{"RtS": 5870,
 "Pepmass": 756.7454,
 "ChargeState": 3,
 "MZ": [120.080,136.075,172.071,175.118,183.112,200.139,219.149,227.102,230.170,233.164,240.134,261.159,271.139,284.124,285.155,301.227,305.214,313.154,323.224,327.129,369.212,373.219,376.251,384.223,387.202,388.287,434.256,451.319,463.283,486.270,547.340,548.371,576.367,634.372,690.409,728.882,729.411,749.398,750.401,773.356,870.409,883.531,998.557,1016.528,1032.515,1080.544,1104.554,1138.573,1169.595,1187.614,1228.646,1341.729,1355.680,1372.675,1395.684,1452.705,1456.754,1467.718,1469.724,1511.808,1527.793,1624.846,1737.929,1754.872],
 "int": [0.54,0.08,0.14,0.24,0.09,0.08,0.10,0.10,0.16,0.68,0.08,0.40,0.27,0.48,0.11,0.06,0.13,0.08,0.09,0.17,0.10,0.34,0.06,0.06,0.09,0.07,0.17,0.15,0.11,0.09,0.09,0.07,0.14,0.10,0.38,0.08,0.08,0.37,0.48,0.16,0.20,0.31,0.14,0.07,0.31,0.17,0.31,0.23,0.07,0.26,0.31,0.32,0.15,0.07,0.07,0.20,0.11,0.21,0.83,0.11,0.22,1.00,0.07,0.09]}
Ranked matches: {"LFVGNLPADITEDEFK[TMTpro]R": "99%"}
PTMs: a TMTpro tag on K16; Monoisotopic mass: 2267.2122 Da; Share of listed intensity explained: 42%; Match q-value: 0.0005; Protein: Splicing factor, proline- and glutamine-rich (Sfpq, Q8VIJ6); Position in protein: 291-307; Taxon: Mus musculus; Stretches of unproven order: L1-F2, V3-N5, T11-E12, E14-K16
Peak identities:
175.118,y1
883.531,y4
998.557,y5
1228.646,y7
1341.729,y8
1456.754,y9
728.882,y9(2+)
1527.793,y10
1624.846,y11
1737.929,y12
261.159,b2
233.164,a2
271.139,int(VGN)
284.124,int(PAD)
285.155,int(GNL)
384.223,int(VGNL)
120.080,imm(F)
305.214,cleaved tag

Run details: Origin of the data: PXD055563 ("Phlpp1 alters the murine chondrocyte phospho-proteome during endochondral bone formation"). Material from Mus musculus was analysed. Peptides were produced with trypsin as the protease. What were the spectra measured on? Orbitrap Fusion Lumos.